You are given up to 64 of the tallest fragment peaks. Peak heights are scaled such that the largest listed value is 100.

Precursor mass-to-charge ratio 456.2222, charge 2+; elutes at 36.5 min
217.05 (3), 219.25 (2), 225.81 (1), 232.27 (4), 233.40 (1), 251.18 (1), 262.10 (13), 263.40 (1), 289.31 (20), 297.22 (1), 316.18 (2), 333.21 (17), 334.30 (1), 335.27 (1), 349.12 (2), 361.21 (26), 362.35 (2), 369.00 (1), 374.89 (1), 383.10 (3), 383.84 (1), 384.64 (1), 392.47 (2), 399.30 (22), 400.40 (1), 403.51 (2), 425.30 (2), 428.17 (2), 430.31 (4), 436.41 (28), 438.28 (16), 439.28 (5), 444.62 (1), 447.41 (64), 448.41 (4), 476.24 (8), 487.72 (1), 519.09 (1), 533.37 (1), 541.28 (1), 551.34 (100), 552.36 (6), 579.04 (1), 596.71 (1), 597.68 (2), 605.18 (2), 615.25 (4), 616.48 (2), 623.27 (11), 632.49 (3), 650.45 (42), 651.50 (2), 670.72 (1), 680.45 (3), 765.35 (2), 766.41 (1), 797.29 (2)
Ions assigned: 232.27 (y2), 262.10 (b3), 289.31 (y3), 333.21 (a4), 361.21 (b4), 362.35 (b4 M+1), 399.30 (y7²⁺), 436.41 (y4), 447.41 (precursor-H2O²⁺), 476.24 (b5), 551.34 (y5), 552.36 (y5 M+1), 623.27 (b6), 632.49 (y6-H2O), 650.45 (y6), 651.50 (y6 M+1), 680.45 (b7), 797.29 (y7)
Call: GGFVDFGGR (0.99)
Mods: none; Molecular formula: C41H58N12O12; Mass error: +0.1 ppm; Share of listed intensity explained: 82%; Neutral mass: 910.430 Da; Order not shown by the fragments: G8-R9

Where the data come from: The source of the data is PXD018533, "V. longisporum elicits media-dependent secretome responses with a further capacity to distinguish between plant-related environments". Derived from Verticillium longisporum. The sample: strain: Vl43; material: culture supernatant (exoproteome); medium: simulated xylem medium; time: 4 days in test medium after 4 days pre-culture. The peptides come from proteins digested with trypsin. Which instrument and fragmentation? LTQ Orbitrap Velos and CID. Fragment masses are of low resolution, good to about 0.5 m/z.